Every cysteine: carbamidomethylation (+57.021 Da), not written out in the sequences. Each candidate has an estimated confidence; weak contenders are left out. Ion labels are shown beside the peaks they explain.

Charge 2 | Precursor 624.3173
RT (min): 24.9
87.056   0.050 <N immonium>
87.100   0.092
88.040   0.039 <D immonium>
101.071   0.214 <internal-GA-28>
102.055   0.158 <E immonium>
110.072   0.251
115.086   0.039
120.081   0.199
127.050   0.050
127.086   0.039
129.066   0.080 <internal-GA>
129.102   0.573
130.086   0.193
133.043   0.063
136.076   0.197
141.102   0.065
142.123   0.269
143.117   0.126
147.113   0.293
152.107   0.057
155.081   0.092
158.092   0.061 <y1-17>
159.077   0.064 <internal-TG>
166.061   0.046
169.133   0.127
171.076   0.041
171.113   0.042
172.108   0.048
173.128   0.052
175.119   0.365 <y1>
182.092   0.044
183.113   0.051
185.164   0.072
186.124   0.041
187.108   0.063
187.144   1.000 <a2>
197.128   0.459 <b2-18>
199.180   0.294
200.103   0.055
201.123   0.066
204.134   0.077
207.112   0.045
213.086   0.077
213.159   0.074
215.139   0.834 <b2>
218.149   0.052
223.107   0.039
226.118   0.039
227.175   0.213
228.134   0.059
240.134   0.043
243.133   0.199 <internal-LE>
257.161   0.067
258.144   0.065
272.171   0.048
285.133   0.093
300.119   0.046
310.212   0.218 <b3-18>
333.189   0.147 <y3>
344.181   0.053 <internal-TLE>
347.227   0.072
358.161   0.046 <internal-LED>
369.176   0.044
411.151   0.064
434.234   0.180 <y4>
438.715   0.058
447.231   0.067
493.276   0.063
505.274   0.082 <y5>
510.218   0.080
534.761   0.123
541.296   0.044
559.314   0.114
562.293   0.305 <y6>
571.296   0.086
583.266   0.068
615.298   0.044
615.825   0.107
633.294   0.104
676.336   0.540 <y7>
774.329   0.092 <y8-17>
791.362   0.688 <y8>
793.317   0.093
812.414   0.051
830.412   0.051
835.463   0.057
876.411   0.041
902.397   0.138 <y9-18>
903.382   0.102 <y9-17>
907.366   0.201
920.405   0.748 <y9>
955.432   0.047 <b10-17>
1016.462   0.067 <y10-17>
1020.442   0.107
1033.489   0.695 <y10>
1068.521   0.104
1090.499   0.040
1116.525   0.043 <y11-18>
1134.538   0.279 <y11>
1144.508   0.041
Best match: ITLEDNGATGTR (99%)
Modifications: none | Chemical formula: C50H86N16O21 | Theoretical neutral mass: 1246.6153 Da | Error: +3.8 ppm | Bonds covered: 10 of 11 | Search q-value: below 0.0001 | From protein: GOLD domain-containing protein (PTTT1_LOCUS13670, A0A8J9X334) | Location: 127-138 | Taxon: Phaeodactylum tricornutum | Measured neutral mass: 1246.620 Da

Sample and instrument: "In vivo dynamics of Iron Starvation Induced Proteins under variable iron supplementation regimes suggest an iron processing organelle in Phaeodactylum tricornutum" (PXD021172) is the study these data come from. The sample was taken from Phaeodactylum tricornutum. Sample details: material: cells. Digestion enzyme: trypsin. The spectra were recorded on Q Exactive Plus.